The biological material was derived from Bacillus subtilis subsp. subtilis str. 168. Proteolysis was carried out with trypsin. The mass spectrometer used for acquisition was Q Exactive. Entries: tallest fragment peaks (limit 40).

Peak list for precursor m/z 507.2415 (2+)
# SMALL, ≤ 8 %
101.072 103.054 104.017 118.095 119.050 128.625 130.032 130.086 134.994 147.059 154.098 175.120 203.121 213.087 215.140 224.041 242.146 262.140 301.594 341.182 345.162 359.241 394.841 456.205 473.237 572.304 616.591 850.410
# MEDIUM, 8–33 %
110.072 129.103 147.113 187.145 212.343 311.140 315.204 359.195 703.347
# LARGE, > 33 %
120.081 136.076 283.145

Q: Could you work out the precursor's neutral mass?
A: (m/z − 1.00728) × 2 = 1012.468 Da.

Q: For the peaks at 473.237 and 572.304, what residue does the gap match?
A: They sit 99.067 apart, and that matches valine (V) (residue mass 99.068).

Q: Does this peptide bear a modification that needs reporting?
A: Nope.

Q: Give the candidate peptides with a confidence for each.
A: YFMVNPDK
Probability correct: 0.99
Alternative assignments: n/a

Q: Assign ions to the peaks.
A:
mz,ion
120.081,Imm-F
129.103,y1-H2O
130.086,y1-NH3
136.076,Imm-Y
147.113,y1
213.087,int(PD)
262.140,y2
283.145,a2
311.140,b2
341.182,y3-H2O
345.162,int(MVN)
359.195,y3
473.237,y4
572.304,y5
703.347,y6
850.410,y7

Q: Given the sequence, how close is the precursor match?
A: m/z calculated: 507.2417. Resulting error: -0.4 ppm.

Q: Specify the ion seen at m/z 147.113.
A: For m/z 147.113, the assignment is y1: the last residue (K), charge 1+.

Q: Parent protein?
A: 2-oxoisovalerate dehydrogenase subunit beta (bfmBAB, P37941), residues 309 to 316.

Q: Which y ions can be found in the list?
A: y1, y2, y3, y4, y5, y6 and y7.